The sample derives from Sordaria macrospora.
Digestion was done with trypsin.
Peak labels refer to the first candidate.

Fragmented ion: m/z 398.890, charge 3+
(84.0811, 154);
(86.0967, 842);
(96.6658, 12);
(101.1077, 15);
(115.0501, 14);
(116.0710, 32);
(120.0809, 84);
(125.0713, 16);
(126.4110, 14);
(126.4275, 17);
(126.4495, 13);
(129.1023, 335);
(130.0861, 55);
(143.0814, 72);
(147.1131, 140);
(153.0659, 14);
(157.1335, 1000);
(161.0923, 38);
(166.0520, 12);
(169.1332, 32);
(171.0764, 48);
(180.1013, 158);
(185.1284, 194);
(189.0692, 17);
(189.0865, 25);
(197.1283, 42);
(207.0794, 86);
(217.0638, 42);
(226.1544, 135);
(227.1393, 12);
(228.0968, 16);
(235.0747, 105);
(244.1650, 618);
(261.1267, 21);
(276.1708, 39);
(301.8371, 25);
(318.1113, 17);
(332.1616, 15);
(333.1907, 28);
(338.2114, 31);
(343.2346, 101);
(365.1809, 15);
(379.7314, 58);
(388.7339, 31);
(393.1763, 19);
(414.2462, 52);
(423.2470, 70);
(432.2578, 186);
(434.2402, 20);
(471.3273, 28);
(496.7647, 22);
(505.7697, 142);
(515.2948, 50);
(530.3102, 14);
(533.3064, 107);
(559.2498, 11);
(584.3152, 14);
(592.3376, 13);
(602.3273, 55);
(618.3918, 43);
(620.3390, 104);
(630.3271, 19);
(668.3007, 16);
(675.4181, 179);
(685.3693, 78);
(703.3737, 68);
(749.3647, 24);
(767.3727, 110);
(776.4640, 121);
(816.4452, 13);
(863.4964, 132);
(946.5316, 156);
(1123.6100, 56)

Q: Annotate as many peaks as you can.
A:
m/z 84.0811: Imm-K-17
m/z 86.0967: Imm-L/I
m/z 101.1077: Imm-K
m/z 120.0809: Imm-F
m/z 129.1023: y1-18
m/z 130.0861: y1-17
m/z 147.1131: y1
m/z 157.1335: a2
m/z 161.0923: internal ST-28
m/z 169.1332: internal VP-28
m/z 171.0764: internal ST-18
m/z 185.1284: b2
m/z 189.0865: internal ST
m/z 197.1283: internal VP
m/z 207.0794: internal M[Oxidation]S-28
m/z 217.0638: internal M[Oxidation]S-18
m/z 226.1544: y2-18
m/z 227.1393: y2-17
m/z 235.0747: internal M[Oxidation]S
m/z 244.1650: y2
m/z 261.1267: internal LM[Oxidation]
m/z 276.1708: internal FK
m/z 332.1616: b3
m/z 333.1907: internal GFK
m/z 338.2114: y6^2
m/z 343.2346: y3
m/z 379.7314: y7-18^2
m/z 388.7339: y7^2
m/z 393.1763: internal STGF
m/z 423.2470: y8-18^2
m/z 432.2578: y8^2
m/z 434.2402: internal TGFK
m/z 471.3273: y4
m/z 496.7647: y9-18^2
m/z 505.7697: y9^2
m/z 559.2498: b6-18
m/z 618.3918: y5
m/z 675.4181: y6
m/z 776.4640: y7
m/z 863.4964: y8
m/z 946.5316: y9-64
m/z 1123.6100: y10

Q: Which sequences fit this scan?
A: ALM[Oxidation]STGFKVPK [firm]

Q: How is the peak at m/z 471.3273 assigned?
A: m/z 471.3273 is labelled y4, which refers to the last 4 residues (KVPK), charge 1+.

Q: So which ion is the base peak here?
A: For m/z 157.1335, the assignment is a2: the first 2 residues (AL), charge 1+, minus CO.

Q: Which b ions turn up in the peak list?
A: b2 and b3.

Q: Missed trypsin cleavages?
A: 1 altogether: after K8.